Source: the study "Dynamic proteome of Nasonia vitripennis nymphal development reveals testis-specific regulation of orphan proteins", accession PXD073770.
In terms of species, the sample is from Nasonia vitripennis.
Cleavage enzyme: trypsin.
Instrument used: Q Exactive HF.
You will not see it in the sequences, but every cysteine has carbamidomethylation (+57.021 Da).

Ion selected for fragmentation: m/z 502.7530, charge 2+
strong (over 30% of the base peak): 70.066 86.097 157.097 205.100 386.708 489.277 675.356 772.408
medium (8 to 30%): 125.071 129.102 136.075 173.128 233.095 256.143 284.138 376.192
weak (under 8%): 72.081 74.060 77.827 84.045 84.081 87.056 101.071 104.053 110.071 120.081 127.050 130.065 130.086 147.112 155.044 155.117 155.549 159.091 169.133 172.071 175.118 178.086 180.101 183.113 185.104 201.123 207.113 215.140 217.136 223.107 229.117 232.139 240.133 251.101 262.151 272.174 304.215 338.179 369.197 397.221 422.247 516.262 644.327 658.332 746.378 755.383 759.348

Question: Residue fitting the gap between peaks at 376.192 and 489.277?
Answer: Peak-to-peak difference 113.085; matches leucine or isoleucine (L/I), residue mass 113.084.

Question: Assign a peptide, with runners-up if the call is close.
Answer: TMPWLNSR, probability 99%

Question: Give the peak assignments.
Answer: {"y1": 175.118, "y2": 262.151, "y3": 376.192, "y4": 489.277, "y5": 675.356, "y5²⁺": 338.179, "y6": 772.408, "y6²⁺": 386.708, "b2": 233.095, "y5-NH3": 658.332, "y6-NH3": 755.383, "a1": 74.060, "a2": 205.100, "int(PW-CO)": 256.143, "int(PW)": 284.138, "int(PWL)": 397.221, "immonium P": 70.066, "immonium L/I": 86.097, "immonium N": 87.056, "immonium M": 104.053, "immonium W": 159.091}

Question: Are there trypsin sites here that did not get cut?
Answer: Zero.

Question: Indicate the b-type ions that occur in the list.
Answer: b2.

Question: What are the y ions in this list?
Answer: y1, y2, y3, y4, y5 and y6.